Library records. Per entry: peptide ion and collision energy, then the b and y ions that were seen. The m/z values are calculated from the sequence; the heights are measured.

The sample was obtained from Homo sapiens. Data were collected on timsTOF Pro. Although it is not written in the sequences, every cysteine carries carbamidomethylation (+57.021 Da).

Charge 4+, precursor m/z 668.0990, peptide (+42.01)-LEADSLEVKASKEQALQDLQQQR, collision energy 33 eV
280.151 = 11 (y4^2)
458.236 = 100 (y7^2)
471.209 = 62 (b4)
514.269 = 67 (b9^2)
514.778 = 77 (y8^2)
549.787 = 71 (b10^2)
550.296 = 64 (y9^2)
559.295 = 53 (y4)
593.304 = 43 (b11^2)
657.351 = 77 (b12^2)
671.325 = 12 (b6)
721.872 = 24 (b13^2)
742.894 = 70 (y12^2)
785.902 = 88 (b14^2)
786.410 = 27 (y13^2)
787.406 = 12 (y6)
821.420 = 65 (b15^2)
821.929 = 43 (y14^2)
877.962 = 26 (b16^2)
885.977 = 12 (y15^2)
935.511 = 38 (y16^2)
999.505 = 38 (b18^2)
1000.032 = 28 (y17^2)
1027.531 = 55 (b9)
1028.548 = 23 (y8)
1056.047 = 30 (b19^2)
1056.574 = 74 (y18^2)
1099.585 = 45 (y9)
1185.600 = 29 (b11)

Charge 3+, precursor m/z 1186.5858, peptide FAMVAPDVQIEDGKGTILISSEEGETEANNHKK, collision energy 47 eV
219.113 = 61 (b2)
350.153 = 31 (b3)
449.222 = 65 (b4)
520.259 = 48 (b5)
526.310 = 15 (y4)
693.318 = 42 (y12^2)
732.339 = 17 (b7)
831.407 = 63 (b8)
836.892 = 59 (y15^2)
893.434 = 93 (y16^2)
941.480 = 34 (y8)
1070.522 = 35 (y9)
1121.569 = 35 (y21^2)
1243.604 = 38 (y23^2)
1244.617 = 52 (b24^2)
1300.146 = 61 (y24^2)
1413.709 = 100 (y26^2)
1501.736 = 54 (b14)
1519.749 = 80 (y28^2)
1555.268 = 73 (y29^2)

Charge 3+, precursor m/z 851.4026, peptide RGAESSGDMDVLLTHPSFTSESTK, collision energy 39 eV
551.267 = 29 (y5)
553.233 = 31 (b11^2)
609.775 = 58 (b12^2)
666.317 = 14 (b13^2)
760.322 = 14 (b8)
785.370 = 59 (b15^2)
886.415 = 70 (y8)
983.468 = 100 (y9)
1006.389 = 25 (b10)
1105.458 = 27 (b11)
1109.508 = 76 (b21^2)

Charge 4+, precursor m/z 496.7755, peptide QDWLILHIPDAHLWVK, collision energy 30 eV
246.181 = 62 (y2)
341.705 = 62 (y5^2)
377.224 = 100 (y6^2)
430.172 = 61 (b3)
432.261 = 93 (y3)
453.745 = 40 (b7^2)
483.264 = 92 (y8^2)
539.806 = 51 (y9^2)
543.256 = 56 (b4)
545.345 = 65 (y4)
608.335 = 45 (y10^2)
656.340 = 67 (b5)
664.877 = 69 (y11^2)
682.404 = 48 (y5)
753.441 = 38 (y6)
769.424 = 25 (b6)
868.468 = 46 (y7)
965.520 = 31 (y8)
1078.604 = 26 (y9)
1215.663 = 55 (y10)

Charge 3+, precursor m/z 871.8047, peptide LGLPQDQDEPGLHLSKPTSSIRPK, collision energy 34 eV
284.197 = 20 (b3)
381.250 = 26 (b4)
443.261 = 46 (y8^2)
507.309 = 46 (y9^2)
509.308 = 44 (b5)
624.335 = 45 (b6)
752.394 = 100 (b7)
788.462 = 34 (y7)
809.475 = 52 (y15^2)
864.949 = 46 (b16^2)
867.421 = 9 (b8)
873.997 = 28 (y16^2)
885.515 = 31 (y8)
1053.053 = 38 (y19^2)
1165.609 = 52 (y21^2)
1350.785 = 29 (y12)

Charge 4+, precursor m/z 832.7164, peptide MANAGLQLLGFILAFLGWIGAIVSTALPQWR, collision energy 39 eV
245.132 = 31 (y3^2)
388.165 = 57 (b4)
445.186 = 100 (b5)
529.293 = 75 (y9^2)
558.270 = 35 (b6)
586.310 = 97 (y4)
621.354 = 39 (y11^2)
686.329 = 35 (b7)
699.394 = 47 (y5)
770.431 = 74 (y6)
799.413 = 29 (b8)
799.446 = 74 (y14^2)
871.478 = 55 (y7)
912.497 = 66 (b9)
958.510 = 36 (y8)
969.519 = 44 (b10)
1057.579 = 53 (y9)
1116.587 = 13 (b11)
1170.663 = 26 (y10)
1229.671 = 30 (b12)
1298.722 = 68 (y12)

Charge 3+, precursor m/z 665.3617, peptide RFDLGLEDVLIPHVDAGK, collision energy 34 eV
275.171 = 60 (y3)
362.193 = 55 (y7^2)
390.198 = 21 (y4)
416.222 = 9 (b7^2)
419.204 = 17 (b3)
473.735 = 89 (b8^2)
489.267 = 19 (y5)
532.288 = 17 (b4)
582.325 = 9 (y11^2)
589.309 = 95 (b5)
626.326 = 20 (y6)
702.393 = 51 (b6)
703.388 = 43 (y13^2)
723.378 = 100 (y7)
836.462 = 77 (y8)
946.463 = 23 (b8)
949.547 = 9 (y9)
1045.531 = 20 (b9)
1158.615 = 32 (b10)
1271.699 = 17 (b11)

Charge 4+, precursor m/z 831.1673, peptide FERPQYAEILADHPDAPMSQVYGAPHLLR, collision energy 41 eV
269.677 = 27 (y4^2)
318.203 = 25 (y5^2)
382.232 = 36 (y7^2)
401.287 = 46 (y3)
433.219 = 16 (b3)
463.764 = 30 (y8^2)
511.241 = 30 (b8^2)
513.298 = 27 (y9^2)
538.346 = 26 (y4)
567.783 = 28 (b9^2)
577.327 = 34 (y10^2)
624.325 = 23 (b10^2)
635.399 = 82 (y5)
706.436 = 42 (y6)
763.457 = 74 (y7)
785.886 = 33 (b13^2)
821.394 = 7 (b6)
827.922 = 59 (y15^2)
876.448 = 13 (y16^2)
891.926 = 49 (b15^2)
892.431 = 26 (b7)
926.521 = 35 (y8)
927.444 = 60 (b16^2)
975.971 = 15 (b17^2)
1021.474 = 16 (b8)
1025.589 = 30 (y9)
1041.491 = 30 (b18^2)
1085.007 = 27 (b19^2)
1134.558 = 13 (b9)
1149.036 = 100 (b20^2)
1198.571 = 74 (b21^2)
1240.680 = 24 (y11)
1433.706 = 19 (b12)
1468.773 = 16 (y13)
1570.765 = 13 (b13)